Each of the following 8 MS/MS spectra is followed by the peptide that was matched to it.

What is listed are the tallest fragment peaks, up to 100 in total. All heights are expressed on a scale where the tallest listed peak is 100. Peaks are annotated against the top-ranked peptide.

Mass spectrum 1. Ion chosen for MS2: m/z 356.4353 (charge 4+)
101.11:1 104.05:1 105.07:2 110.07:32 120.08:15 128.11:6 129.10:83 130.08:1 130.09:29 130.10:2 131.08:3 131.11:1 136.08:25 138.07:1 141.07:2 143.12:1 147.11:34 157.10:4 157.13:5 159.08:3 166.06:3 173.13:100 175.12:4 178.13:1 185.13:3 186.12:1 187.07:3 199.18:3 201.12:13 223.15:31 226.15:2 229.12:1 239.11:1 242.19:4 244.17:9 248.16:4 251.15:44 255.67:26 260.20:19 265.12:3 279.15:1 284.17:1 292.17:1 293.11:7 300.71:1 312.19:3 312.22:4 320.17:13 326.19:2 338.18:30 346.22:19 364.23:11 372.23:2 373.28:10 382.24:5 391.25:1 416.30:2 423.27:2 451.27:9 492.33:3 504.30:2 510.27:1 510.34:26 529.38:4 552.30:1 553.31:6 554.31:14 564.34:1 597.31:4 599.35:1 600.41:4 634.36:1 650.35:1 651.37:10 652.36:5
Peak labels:
ion	m/z
y1	147.11
y2	248.16
b5	651.37
b5^2	326.19
y1-H2O	129.10
y1-NH3	130.09
b5-NH3	634.36
immonium K	101.11
immonium M	104.05
immonium H	110.07
immonium F	120.08
immonium Y	136.08
Peptide candidates: {"FLRPHYETMTK": "strong"}
Calculated monoisotopic mass: 1421.7126 Da
Bond coverage: 3 of 10
From protein: 26S proteasome regulatory subunit rpn-1 (rpn-1, Q7S8R8)

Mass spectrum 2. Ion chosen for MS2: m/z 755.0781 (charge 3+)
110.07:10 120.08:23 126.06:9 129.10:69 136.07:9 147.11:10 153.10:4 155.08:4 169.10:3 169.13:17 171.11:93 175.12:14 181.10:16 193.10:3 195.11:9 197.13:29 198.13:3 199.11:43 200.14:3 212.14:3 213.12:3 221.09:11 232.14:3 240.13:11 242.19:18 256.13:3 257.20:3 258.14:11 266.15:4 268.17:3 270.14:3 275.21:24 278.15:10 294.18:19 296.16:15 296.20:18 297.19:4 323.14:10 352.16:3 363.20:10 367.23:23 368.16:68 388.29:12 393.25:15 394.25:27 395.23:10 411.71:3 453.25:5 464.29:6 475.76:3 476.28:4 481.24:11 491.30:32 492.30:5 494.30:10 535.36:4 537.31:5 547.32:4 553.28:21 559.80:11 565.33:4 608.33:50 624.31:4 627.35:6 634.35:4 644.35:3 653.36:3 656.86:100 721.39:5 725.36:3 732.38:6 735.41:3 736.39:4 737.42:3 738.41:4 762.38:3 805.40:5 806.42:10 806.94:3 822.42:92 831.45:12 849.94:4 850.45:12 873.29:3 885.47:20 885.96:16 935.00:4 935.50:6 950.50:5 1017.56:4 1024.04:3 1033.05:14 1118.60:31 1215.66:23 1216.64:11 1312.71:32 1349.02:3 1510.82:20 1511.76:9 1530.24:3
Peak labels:
ion	m/z
y1	175.12
y2	232.14
y5	553.28
y6	624.31
y7	725.36
y8	822.42
y8^2	411.71
y9	950.50
y9^2	475.76
y11	1118.60
y11^2	559.80
y12	1215.66
y12^2	608.33
y13	1312.71
y13^2	656.86
y15	1510.82
y16^2	806.42
y17^2	849.94
y18^2	885.47
y19^2	935.00
y21^2	1033.05
b2	199.11
b3	296.16
b4	395.23
b5	494.30
b6	565.33
b9	850.45
y8-NH3	805.40
y21-H2O^2	1024.04
b2-H2O	181.10
b3-H2O	278.15
b5-H2O	476.28
b6-H2O	547.32
b7-H2O	634.35
b8-H2O	735.41
a2	171.11
a3	268.17
a4	367.23
internal PA	169.10
internal PV-CO	169.13
internal PP	195.11
internal PV	197.13
internal AK	200.14
internal VAS-H2O	240.13
internal APS	256.13
internal VAS	258.14
internal PPA	266.15
internal PTA	270.14
internal PPV	294.18
internal PVV	296.20
internal PAK	297.19
internal PPPA	363.20
internal PPVV	393.25
internal PPAK	394.25
internal PPVVA	464.29
internal PPPAK	491.30
immonium H	110.07
y19^2 M+1	935.50
Peptide candidates: {"TPPVVASTPTPPPAKPTAPSHGR": "very strong"}
Calculated monoisotopic mass: 2262.2121 Da
Bond coverage: 18 of 22
From protein: MIF4G domain-containing protein (NCU07868, U9WGE0)

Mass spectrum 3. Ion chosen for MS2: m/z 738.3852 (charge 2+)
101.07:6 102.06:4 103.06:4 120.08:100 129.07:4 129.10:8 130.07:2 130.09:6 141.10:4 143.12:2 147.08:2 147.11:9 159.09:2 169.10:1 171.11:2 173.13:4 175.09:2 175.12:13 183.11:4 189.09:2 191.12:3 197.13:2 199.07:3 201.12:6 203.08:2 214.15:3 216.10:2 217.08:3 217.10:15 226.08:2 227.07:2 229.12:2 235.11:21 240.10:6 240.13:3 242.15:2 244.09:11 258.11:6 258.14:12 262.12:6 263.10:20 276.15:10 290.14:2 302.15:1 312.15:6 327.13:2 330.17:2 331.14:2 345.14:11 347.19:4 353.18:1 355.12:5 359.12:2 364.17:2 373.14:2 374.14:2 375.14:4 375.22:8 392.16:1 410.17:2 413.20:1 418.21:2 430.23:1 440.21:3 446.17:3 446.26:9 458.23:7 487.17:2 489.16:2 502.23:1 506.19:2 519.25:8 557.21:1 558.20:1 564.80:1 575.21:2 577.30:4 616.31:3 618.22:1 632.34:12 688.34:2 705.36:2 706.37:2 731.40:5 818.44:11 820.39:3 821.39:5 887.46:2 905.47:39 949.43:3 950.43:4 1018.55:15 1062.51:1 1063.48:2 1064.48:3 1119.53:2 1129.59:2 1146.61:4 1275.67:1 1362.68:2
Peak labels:
ion	m/z
y1	175.12
y2	290.14
y4	519.25
y5	632.34
y6	731.40
y7	818.44
y8	905.47
y9	1018.55
y10	1146.61
y12	1362.68
b2	201.12
b3	330.17
b4	458.23
y4-NH3	502.23
y8-H2O	887.46
y10-NH3	1129.59
y10-H2O^2	564.80
b2-H2O	183.11
b3-H2O	312.15
b4-H2O	440.21
a2	173.13
a4	430.23
internal SEQ-H2O	327.13
internal SEQ	345.14
immonium Q	101.07
immonium E	102.06
Peptide candidates: {"ISEQISSVLTQDR": "very strong"}
Calculated monoisotopic mass: 1474.7627 Da
Bond coverage: 11 of 12
From protein: glutamine--fructose-6-phosphate transaminase (isomerizing) (gfa1, Q7S0B7)

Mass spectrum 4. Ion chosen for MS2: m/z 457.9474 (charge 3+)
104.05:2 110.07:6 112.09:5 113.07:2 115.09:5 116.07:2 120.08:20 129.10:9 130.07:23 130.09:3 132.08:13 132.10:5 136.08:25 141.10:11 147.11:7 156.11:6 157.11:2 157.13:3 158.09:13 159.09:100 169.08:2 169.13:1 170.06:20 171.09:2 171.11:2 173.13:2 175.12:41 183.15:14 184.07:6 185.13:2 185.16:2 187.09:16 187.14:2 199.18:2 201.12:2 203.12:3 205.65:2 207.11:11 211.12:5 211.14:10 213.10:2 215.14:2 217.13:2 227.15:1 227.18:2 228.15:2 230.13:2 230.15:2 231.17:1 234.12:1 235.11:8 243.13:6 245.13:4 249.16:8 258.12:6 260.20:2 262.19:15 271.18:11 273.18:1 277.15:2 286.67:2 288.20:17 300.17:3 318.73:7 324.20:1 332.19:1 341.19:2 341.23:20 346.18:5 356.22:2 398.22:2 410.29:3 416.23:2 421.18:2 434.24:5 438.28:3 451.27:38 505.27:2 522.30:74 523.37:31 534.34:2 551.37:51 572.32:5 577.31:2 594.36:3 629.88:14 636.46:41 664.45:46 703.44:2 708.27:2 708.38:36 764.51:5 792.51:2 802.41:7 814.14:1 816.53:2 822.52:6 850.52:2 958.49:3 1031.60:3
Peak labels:
ion	m/z
y1	175.12
y2	288.20
y3	451.27
y4	522.30
y5	708.38
y8	1031.60
y9^2	594.36
y10^2	629.88
b2	185.13
b3	341.23
b4	438.28
b5	551.37
b6	664.45
b7	850.52
y1-H2O	157.11
y1-NH3	158.09
y2-NH3	271.18
y3-NH3	434.24
y5-NH3^2	346.18
b5-NH3	534.34
a2	157.13
a4	410.29
a5	523.37
a6	636.46
internal PL-CO	183.15
internal LL-CO	199.18
internal AY-CO	207.11
internal PL	211.14
internal LL	227.18
internal AR	228.15
internal WA-CO	230.13
internal AY	235.11
internal YL-CO	249.16
internal WA	258.12
internal YL	277.15
internal LW	300.17
immonium R-NH3	112.09
immonium Y	136.08
immonium W	159.09
Peptide candidates: {"IARPLLWAYLR": "very strong"}
Calculated monoisotopic mass: 1370.8187 Da
Bond coverage: 10 of 10
From protein: Aminopeptidase (NCU02319, Q7S416)

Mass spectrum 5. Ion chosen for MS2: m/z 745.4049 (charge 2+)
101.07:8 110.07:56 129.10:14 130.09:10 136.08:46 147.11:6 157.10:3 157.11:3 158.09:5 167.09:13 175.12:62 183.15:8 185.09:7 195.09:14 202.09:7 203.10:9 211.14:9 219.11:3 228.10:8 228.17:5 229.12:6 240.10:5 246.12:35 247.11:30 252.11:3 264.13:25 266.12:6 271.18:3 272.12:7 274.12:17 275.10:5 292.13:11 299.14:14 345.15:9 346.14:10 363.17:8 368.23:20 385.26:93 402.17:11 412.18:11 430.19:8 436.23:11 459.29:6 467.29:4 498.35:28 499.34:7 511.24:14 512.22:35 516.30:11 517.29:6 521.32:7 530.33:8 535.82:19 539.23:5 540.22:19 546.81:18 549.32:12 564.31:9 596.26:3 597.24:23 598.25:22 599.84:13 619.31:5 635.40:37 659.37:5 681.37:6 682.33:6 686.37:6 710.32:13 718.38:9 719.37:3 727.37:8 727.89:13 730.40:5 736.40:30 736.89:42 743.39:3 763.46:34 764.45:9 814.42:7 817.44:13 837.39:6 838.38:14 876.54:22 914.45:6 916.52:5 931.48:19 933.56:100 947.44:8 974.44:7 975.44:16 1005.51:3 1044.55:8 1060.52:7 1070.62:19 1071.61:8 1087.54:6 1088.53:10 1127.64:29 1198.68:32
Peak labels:
ion	m/z
y1	175.12
y3	385.26
y4	498.35
y5	635.40
y6	763.46
y7	876.54
y8	933.56
y8^2	467.29
y9	1070.62
y9^2	535.82
y10	1127.64
y11	1198.68
y11^2	599.84
y12^2	681.37
b2	292.13
b3	363.17
y1-H2O	157.11
y1-NH3	158.09
y2-NH3	271.18
y3-NH3	368.23
b2-H2O	274.12
b2-NH3	275.10
b3-H2O	345.15
b3-NH3	346.14
b4-H2O	402.17
b5-H2O	539.23
b5-NH3	540.22
b6-H2O	596.26
b6-NH3	597.24
b7-NH3	710.32
b8-H2O	837.39
b8-NH3	838.38
b9-NH3	975.44
b10-H2O	1087.54
b10-NH3	1088.53
a1	101.07
a2	264.13
precursor-H2O^2	736.40
precursor-NH3^2	736.89
internal GH-CO	167.09
internal LP-CO	183.15
internal GH	195.09
internal LP	211.14
internal GHG	252.11
internal QH	266.12
internal HGLQ	436.23
immonium H	110.07
immonium Y	136.08
Peptide candidates: {"QYAGHGLQHLPLR": "very strong"}
Calculated monoisotopic mass: 1488.7950 Da
Bond coverage: 11 of 12
From protein: Bifunctional purine biosynthesis protein (ad-5, Q7SDI1)

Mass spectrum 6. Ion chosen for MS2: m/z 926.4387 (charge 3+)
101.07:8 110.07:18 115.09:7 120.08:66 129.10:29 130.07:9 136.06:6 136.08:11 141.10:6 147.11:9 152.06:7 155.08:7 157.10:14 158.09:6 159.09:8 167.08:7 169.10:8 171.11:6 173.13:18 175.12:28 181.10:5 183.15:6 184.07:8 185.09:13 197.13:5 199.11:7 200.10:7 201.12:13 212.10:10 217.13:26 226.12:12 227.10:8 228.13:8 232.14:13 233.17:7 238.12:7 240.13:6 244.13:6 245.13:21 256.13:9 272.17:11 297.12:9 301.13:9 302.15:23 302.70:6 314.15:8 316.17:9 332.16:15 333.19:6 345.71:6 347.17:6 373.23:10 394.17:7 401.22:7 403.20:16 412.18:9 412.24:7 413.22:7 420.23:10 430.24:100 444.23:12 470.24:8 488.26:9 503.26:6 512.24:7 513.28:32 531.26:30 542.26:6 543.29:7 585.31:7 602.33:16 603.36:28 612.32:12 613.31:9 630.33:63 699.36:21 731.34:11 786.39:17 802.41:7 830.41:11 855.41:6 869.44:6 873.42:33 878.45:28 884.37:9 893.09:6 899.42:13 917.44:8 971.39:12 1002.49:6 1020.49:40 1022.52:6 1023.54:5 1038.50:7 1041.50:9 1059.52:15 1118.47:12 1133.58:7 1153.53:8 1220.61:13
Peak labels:
ion	m/z
y1	175.12
y2	232.14
y3	333.19
y4	430.24
y7	884.37
y8	971.39
y9	1118.47
b2	185.09
b3	332.16
b4	403.20
b5	531.26
b6	630.33
b11	1059.52
y1-NH3	158.09
y4-H2O	412.24
y4-NH3	413.22
y5-H3PO4	513.28
y5-H2O^2	297.12
y6-H3PO4	699.36
y7-H3PO4	786.39
y8-H3PO4	873.42
y9-H3PO4	1020.49
y10-H3PO4	1133.58
y11-H3PO4	1220.61
b2-H2O	167.08
b3-H2O	314.15
b6-H2O	612.32
b11-H2O	1041.50
a2	157.10
a6	602.33
internal PG	155.08
internal PT-CO	171.11
internal SI-CO	173.13
internal PT-H2O	181.10
internal VP	197.13
internal PT	199.11
internal AQ	200.10
internal SI	201.12
internal PF-CO	217.13
internal GVS-H2O	226.12
internal QV	228.13
internal PGT-H2O	238.12
internal GVS	244.13
internal PF	245.13
internal PGT	256.13
internal PFG	302.15
internal PFA	316.17
internal FAQ	347.17
internal PFGV	401.22
internal PFAQ	444.23
internal PFAQV	543.29
immonium Q	101.07
immonium F	120.08
immonium W	159.09
Peptide candidates: {"SPFAQVPGTSSPFGVSIFSSWT[Phospho]PTGR": "very strong"}
Calculated monoisotopic mass: 2776.2898 Da
Bond coverage: 13 of 25
From protein: RNA binding protein Jsn1 (NCU06199, Q7SBC4)

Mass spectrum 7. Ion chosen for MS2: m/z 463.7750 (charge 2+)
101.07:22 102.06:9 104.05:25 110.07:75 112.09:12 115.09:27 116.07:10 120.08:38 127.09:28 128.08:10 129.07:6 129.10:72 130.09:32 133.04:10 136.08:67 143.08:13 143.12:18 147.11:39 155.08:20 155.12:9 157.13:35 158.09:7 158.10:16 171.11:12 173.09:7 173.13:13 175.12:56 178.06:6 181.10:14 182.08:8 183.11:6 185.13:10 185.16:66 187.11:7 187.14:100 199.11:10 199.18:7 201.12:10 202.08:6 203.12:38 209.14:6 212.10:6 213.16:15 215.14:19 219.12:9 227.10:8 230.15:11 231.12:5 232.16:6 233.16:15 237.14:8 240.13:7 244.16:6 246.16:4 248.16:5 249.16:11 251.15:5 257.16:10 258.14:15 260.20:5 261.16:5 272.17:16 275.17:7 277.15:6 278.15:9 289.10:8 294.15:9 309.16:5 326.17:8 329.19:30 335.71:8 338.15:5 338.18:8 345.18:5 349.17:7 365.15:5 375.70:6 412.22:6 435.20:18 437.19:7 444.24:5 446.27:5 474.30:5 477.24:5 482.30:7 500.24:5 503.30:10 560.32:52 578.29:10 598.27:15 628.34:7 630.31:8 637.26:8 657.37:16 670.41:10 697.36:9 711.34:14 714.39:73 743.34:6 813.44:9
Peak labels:
ion	m/z
y1	175.12
y2	246.16
y4	446.27
y5	503.30
y6	560.32
y7	657.37
y7^2	329.19
y8	714.39
b2	213.16
y1-NH3	158.09
y8-NH3	697.36
a2	185.16
internal GGS	202.08
internal GPG	212.10
internal GSL-H2O	240.13
internal GSL	258.14
immonium R-NH3	112.09
Peptide candidates: {"LVGPGGSLAR": "very strong"}
Calculated monoisotopic mass: 925.5345 Da
Bond coverage: 7 of 9
From protein: Probable vacuolar protein sorting-associated protein 16 homolog (NCU06268, Q7SB72)

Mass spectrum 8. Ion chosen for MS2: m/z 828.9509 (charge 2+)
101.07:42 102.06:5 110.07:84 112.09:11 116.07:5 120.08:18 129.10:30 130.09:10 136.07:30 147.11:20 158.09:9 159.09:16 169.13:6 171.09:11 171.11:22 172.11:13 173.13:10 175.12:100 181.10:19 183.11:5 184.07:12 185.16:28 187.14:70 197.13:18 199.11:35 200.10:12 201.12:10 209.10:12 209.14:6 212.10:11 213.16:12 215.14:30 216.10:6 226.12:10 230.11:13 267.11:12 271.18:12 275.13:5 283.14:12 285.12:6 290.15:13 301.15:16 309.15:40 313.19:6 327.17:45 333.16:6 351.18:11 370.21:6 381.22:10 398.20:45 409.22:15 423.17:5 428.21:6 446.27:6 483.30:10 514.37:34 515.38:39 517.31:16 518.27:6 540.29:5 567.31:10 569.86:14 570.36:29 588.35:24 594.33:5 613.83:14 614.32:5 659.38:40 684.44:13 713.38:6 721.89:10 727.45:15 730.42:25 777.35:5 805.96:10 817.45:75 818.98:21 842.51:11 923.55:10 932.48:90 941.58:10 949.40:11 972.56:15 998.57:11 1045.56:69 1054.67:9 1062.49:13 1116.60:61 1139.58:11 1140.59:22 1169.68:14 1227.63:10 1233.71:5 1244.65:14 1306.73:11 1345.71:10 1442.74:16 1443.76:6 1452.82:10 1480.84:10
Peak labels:
ion	m/z
y1	175.12
y4	446.27
y5	517.31
y6	588.35
y7	659.38
y8	730.42
y9	817.45
y10	932.48
y11	1045.56
y12	1116.60
y13	1244.65
y14	1345.71
y15	1442.74
y15^2	721.89
b2	215.14
b12	1140.59
y1-NH3	158.09
y13-NH3	1227.63
y13-H2O^2	613.83
y13-NH3^2	614.32
y15-NH3^2	713.38
b2-H2O	197.13
b6-H2O	594.33
a2	187.14
internal SAA-H2O	212.10
internal SAA	230.11
internal TQA-H2O	283.14
internal TQA	301.15
internal PTQ-H2O	309.15
internal QAL	313.19
internal PTQ	327.17
internal PTQA	398.20
internal QALD	428.21
immonium Q	101.07
immonium R-NH3	112.09
Peptide candidates: {"TLPTQALDSAAAASLAR": "very strong"}
Calculated monoisotopic mass: 1655.8842 Da
Bond coverage: 13 of 16
From protein: Sorting nexin-41 (vsp-6, Q7SB54)

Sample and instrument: Sample source (organism): Neurospora crassa. Enzymatic digestion was performed using trypsin. Data acquired on Q Exactive.